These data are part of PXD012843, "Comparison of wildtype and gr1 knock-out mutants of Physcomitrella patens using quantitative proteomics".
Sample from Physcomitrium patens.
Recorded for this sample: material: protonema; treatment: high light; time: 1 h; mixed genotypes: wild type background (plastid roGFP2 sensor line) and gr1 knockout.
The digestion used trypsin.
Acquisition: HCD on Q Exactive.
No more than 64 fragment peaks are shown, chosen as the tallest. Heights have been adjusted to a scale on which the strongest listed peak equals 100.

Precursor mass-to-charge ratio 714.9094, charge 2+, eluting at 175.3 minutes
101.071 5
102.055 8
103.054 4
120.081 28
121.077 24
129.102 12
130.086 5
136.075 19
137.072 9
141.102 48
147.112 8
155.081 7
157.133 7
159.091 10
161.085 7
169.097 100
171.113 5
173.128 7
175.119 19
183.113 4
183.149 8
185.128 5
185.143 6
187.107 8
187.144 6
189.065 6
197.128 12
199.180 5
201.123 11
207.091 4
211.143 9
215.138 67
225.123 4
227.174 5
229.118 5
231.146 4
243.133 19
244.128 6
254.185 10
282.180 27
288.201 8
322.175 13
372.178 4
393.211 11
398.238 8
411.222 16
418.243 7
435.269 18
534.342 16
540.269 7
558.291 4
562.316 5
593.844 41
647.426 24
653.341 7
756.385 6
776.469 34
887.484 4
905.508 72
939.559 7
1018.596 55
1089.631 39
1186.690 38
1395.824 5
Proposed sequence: ELPAIEELVFLR
Certainty: 99%
Competing matches: none
Backbone bonds with an ion: 10 of 11
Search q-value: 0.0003
Organism: Physcomitrium patens
Stretches of unproven order: E1-L2
Assignments: 102.055 -> a1, 120.081 -> immonium F, 141.102 -> internal-PA-CO, 157.133 -> internal-AI-CO, 169.097 -> internal-PA, 175.119 -> y1, 183.149 -> internal-LP-CO, 185.128 -> internal-AI, 211.143 -> internal-LP, 215.138 -> a2, 225.123 -> b2-H2O, 243.133 -> b2, 282.180 -> internal-LPA, 288.201 -> y2, 322.175 -> b3-H2O, 372.178 -> internal-IEE, 393.211 -> b4-H2O, 411.222 -> b4, 418.243 -> y3-NH3, 435.269 -> y3, 534.342 -> y4, 540.269 -> internal-PAIEE, 593.844 -> y10²⁺, 647.426 -> y5, 653.341 -> b6, 776.469 -> y6, 887.484 -> y7-H2O, 905.508 -> y7, 1018.596 -> y8, 1089.631 -> y9, 1186.690 -> y10